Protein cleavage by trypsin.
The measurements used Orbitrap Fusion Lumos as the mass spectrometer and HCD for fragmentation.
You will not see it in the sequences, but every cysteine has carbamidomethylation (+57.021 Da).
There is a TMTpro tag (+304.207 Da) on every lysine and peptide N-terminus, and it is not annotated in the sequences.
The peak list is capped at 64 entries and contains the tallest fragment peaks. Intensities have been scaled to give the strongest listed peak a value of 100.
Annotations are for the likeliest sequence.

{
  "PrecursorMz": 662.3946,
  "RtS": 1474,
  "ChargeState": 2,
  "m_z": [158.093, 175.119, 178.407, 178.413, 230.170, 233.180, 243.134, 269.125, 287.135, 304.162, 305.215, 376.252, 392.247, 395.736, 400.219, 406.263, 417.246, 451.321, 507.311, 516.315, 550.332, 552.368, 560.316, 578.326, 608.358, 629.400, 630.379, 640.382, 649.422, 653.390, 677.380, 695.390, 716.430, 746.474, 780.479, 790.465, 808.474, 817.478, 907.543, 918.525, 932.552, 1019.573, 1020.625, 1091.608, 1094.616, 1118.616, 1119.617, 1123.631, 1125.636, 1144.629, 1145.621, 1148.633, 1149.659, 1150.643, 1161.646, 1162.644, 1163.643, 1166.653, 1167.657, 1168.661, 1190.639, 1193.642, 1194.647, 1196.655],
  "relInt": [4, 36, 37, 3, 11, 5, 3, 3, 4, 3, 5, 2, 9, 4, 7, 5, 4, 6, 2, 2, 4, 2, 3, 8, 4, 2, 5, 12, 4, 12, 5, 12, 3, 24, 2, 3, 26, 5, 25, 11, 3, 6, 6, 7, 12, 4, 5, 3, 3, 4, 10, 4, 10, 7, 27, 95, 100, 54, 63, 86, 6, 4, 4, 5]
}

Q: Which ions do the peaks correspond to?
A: y1 +R 175.119, y2 +E 304.162, y3 +L 417.246, y4 +V 516.315, y5 +L 629.400, y6 +S 716.430, y7 +T 817.478, y8 +T 918.525, b1 +T 406.263, b2 +T 507.311, b3 +T 608.358, b4 +S 695.390, b5 +L 808.474, b6 +V 907.543, b7 +L 1020.625, b8 +E 1149.659, y1-NH3 158.093, y2-NH3 287.135, y3-NH3 400.219, b4-H2O 677.380, b5-H2O 790.465, a5 780.479, precursor-H2O^2+ 653.390, cleaved tag 305.215

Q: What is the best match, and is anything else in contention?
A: TTTSLVLER (prob. 0.99)

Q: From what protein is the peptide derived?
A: Single-stranded DNA-binding protein, mitochondrial (SSBP1, Q04837), residues 20 to 28.

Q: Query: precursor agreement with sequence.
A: The calculated m/z comes out at 662.3938, for an error of +1.2 ppm.

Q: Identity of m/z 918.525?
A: At m/z 918.525 the ion is y8, which denotes the last 8 residues (TTSLVLER), charge 1+.

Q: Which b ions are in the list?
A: b1, b2, b3, b4, b5, b6, b7 and b8.